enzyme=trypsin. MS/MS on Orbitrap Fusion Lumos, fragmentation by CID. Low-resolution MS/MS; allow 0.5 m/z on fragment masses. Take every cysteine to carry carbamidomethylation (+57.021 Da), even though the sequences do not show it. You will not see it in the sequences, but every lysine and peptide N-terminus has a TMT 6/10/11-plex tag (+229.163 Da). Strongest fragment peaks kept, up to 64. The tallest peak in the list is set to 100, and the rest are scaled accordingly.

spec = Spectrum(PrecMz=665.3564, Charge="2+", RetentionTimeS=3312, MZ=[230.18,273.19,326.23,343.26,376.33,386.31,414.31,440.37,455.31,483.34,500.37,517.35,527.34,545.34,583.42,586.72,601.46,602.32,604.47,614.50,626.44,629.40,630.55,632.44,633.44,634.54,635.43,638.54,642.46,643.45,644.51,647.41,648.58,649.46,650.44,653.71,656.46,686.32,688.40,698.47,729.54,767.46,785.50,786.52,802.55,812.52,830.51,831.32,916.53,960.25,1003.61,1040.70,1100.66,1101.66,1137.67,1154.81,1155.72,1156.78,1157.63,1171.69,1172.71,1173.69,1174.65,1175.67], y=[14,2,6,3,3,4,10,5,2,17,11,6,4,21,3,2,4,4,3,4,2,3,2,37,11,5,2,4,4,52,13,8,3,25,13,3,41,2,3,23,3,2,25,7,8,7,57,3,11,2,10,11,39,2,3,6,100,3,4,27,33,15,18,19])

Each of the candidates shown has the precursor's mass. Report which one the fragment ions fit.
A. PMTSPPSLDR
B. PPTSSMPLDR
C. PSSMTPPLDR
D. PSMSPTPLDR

Candidate D, PSMSPTPLDR.

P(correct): 99%
Fragment assignments: y2-NH3 = 273.19 | b2 = 414.31 | y4-NH3 = 483.34 | y4 = 500.37 | a3 = 517.35 | b3-H2O = 527.34 | b3 = 545.34 | y5-H2O = 583.42 | y5 = 601.46 | a4 = 604.47 | b4-H2O = 614.50 | b4 = 632.44 | b4 M+1 = 633.44 | p-H2O²⁺ = 656.46 | y6 = 698.47 | b5 = 729.54 | y7-H2O = 767.46 | y7 = 785.50 | y7 M+1 = 786.52 | a6 = 802.55 | b6-H2O = 812.52 | b6 = 830.51 | b6 M+1 = 831.32 | y8 = 916.53 | y9 = 1003.61 | b8 = 1040.70 | b9-H2O = 1137.67 | b9 = 1155.72 | b9 M+1 = 1156.78